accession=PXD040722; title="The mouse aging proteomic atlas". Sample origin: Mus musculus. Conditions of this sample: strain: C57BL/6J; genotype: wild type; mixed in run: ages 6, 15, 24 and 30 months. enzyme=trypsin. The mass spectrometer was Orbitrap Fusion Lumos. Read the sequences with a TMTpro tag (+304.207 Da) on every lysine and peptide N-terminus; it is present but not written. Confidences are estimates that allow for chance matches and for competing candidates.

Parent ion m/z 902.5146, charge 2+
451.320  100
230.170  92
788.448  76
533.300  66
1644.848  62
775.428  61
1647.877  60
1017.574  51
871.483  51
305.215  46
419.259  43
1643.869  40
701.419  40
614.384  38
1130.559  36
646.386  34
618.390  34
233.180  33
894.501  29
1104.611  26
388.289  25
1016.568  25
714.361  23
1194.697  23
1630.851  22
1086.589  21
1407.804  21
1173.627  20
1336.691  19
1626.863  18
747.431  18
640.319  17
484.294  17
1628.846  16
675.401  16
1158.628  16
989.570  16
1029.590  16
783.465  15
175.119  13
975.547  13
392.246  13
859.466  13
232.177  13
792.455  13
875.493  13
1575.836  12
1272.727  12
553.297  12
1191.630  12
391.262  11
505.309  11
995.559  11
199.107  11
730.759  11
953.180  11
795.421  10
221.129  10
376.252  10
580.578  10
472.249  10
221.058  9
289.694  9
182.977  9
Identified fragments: {"305.215": "cleaved tag", "391.262": "a(1)", "419.259": "b(1)", "451.320": "y(1)", "505.309": "a(2)", "533.300": "b(2)", "614.384": "y(2)", "618.390": "a(3)", "646.386": "b(3)", "701.419": "y(3)", "747.431": "a(4)", "775.428": "b(4)", "788.448": "y(4)", "1016.568": "b(6)", "1029.590": "y(6)", "1158.628": "y(7)"}
First choice: NNIEQISSYK
Confidence: 90%
Modifications: only the fixed ones; Elemental formula: C67[13C]14H132N16[15N]4O25; Monoisotopic mass: 1803.0024 Da; Explained intensity: 38%; Backbone bonds with an ion: 8 of 9; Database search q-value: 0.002; From protein: Keratin, type I cytoskeletal 10 (KRT10, P13645); Order taken from the database: Q5-I6